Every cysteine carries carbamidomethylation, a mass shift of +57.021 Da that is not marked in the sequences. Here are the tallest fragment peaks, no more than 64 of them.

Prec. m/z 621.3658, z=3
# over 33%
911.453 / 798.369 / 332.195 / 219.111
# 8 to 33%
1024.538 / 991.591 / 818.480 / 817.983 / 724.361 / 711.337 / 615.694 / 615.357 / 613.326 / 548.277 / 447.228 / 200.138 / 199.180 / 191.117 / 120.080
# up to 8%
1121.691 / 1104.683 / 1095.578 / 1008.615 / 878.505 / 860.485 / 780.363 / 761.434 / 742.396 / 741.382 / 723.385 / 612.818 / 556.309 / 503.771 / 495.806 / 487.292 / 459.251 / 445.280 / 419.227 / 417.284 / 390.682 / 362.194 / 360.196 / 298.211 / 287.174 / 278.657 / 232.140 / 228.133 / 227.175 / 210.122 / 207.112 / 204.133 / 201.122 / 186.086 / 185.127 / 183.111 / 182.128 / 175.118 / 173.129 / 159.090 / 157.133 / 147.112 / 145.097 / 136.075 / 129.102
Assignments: 129.102 = y1-18, 147.112 = y1, 200.138 = a2, 204.133 = y2, 210.122 = b2-18, 228.133 = b2, 278.657 = y6^2, 287.174 = y3-18, 362.194 = y8-18^2, 419.227 = y9-17^2, 459.251 = y5, 495.806 = b9-18^2, 556.309 = y6, 613.326 = y7, 615.357 = p-18^3, 615.694 = p-17^3, 723.385 = y8-18, 724.361 = y8-17, 741.382 = y8, 761.434 = y15^2, 817.983 = y16^2, 818.480 = y16^2 13C, 878.505 = b8-17, 991.591 = b9-17, 1008.615 = b9, 1104.683 = b10-17, 1121.691 = b10
Sequences that fit:
#1 QVLTRPLSLIQGPPGTGK | 0.99
PTMs: none | Precursor mass error: -1.6 ppm | Intensity explained: 25% | Taxon: Caenorhabditis elegans | Order taken from the database: Q1-V2, T4-L9, P14-T16

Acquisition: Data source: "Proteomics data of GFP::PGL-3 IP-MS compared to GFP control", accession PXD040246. Sample: Caenorhabditis elegans. Conditions of this sample: material: embryos; treatment: heat stress (26 °C); extract: GFP-Trap immunoprecipitation. Digestion was done with trypsin. Instrument = Orbitrap Exploris 480; fragmentation = HCD.